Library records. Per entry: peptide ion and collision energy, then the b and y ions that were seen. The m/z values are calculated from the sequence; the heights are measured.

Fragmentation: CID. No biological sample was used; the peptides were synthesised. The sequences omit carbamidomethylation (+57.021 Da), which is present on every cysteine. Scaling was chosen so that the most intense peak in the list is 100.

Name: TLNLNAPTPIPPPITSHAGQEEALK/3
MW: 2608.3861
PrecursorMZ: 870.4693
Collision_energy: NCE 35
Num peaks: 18
442.266 2 b4
556.309 2 b5
627.346 12 b6
642.333 1 y12++
724.399 2 b7
739.386 2 y14++
774.399 2 y7
787.912 15 y15++
825.446 3 b8
844.454 1 y16++
892.981 6 y17++
943.505 2 y18++
992.031 100 y19++
1027.549 19 y20++
1035.583 3 b10
1084.571 14 y21++
1141.113 2 y22++
1574.817 2 y15

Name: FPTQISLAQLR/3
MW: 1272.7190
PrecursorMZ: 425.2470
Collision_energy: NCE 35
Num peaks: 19
175.119 10 y1
208.634 3 y3++
244.153 21 y4++
245.128 3 b2
288.203 24 y2
300.695 25 y5++
344.211 17 y6++
346.176 2 b3
400.753 17 y7++
416.262 100 y3
474.235 14 b4
487.299 78 y4
563.833 2 y10++
587.319 19 b5
600.383 37 y5
674.351 16 b6
687.415 11 y6
787.435 11 b7
858.472 2 b8

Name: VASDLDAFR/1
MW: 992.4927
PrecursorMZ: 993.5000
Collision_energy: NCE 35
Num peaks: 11
322.187 2 y2
393.224 63 y3
486.256 1 b5
508.251 4 y4
601.283 3 b6
621.336 100 y5
672.320 4 b7
736.362 4 y6
819.388 3 b8
823.394 4 y7
894.432 1 y8

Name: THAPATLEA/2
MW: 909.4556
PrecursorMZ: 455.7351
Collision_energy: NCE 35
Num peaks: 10
219.098 8 y2
310.151 1 b3
332.182 4 y3
346.690 10 b7++
411.211 100 b8++
433.229 4 y4
478.241 3 b5
579.289 6 b6
692.373 30 b7
821.415 4 b8

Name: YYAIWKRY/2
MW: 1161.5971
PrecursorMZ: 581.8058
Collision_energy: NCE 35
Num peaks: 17
182.081 4 y1
327.134 52 b2
338.182 22 y2
383.224 7 y5++
398.171 53 b3
418.742 62 y6++
466.277 35 y3
491.269 32 b7++
500.274 85 y7++
511.255 9 b4
652.357 100 y4
697.334 6 b5
765.441 43 y5
825.429 2 b6
836.478 86 y6
981.531 5 b7
999.541 4 y7

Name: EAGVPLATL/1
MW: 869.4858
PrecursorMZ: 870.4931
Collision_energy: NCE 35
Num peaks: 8
304.187 1 y3
454.230 1 b5
514.324 100 y5
567.314 6 b6
613.392 2 y6
638.351 26 b7
670.413 4 y7
739.398 21 b8

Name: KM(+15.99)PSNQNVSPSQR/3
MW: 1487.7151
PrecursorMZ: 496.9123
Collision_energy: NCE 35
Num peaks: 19
244.135 11 y4++
276.138 5 b2
287.651 12 y5++
337.185 4 y6++
351.666 5 b6++
390.210 3 y3
394.206 4 y7++
408.687 16 b7++
458.236 94 y8++
460.222 2 b4
487.262 44 y4
574.265 100 b5
607.300 9 y11++
673.363 11 y6
702.324 3 b6
787.406 8 y7
816.367 5 b7
915.435 5 b8
1002.467 2 b9

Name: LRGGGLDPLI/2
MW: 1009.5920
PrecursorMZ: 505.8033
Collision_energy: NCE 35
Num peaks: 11
245.186 3 y2
342.239 29 y3
384.235 14 b4
440.256 100 b9++
441.257 26 b5
449.261 3 y9++
457.266 5 y4
554.341 5 b6
669.368 40 b7
766.421 9 b8
879.505 26 b9